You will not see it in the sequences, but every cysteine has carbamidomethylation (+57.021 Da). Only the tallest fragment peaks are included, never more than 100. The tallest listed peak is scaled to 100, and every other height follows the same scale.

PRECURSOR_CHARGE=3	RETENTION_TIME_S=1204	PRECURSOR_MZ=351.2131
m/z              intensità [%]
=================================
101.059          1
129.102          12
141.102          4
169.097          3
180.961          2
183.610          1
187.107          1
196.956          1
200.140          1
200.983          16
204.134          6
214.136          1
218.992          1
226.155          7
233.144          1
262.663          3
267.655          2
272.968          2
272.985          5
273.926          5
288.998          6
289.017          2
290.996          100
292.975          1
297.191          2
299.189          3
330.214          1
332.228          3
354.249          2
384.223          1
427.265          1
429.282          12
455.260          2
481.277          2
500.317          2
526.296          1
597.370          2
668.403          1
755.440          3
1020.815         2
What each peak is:
204.134 y2
332.228 y3
429.282 y4
500.317 y5
597.370 y6
299.189 y6^2
668.403 y7
755.440 y8
169.097 b2
297.191 b3
384.223 b4
455.260 b5
187.107 y2-NH3
183.610 b4-H2O^2
267.655 b6-H2O^2
141.102 a2
427.265 a5
354.249 int(PKK)
Candidate: PAKSAPAPKKG
Estimated probability: 99%
Molecular formula: C47H82N14O13
Calculated mass: 1050.6186 Da
Error: -1.1 ppm
Matched intensity: 23%
Bonds covered: 8 of 10
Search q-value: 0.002
Stretches of unproven order: P1-A2, K10-G11

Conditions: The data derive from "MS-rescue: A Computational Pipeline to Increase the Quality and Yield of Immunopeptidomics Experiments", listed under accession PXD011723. Sample from Homo sapiens. Undigested sample; no protease applied. Tandem mass spectra were obtained on Orbitrap Fusion Lumos.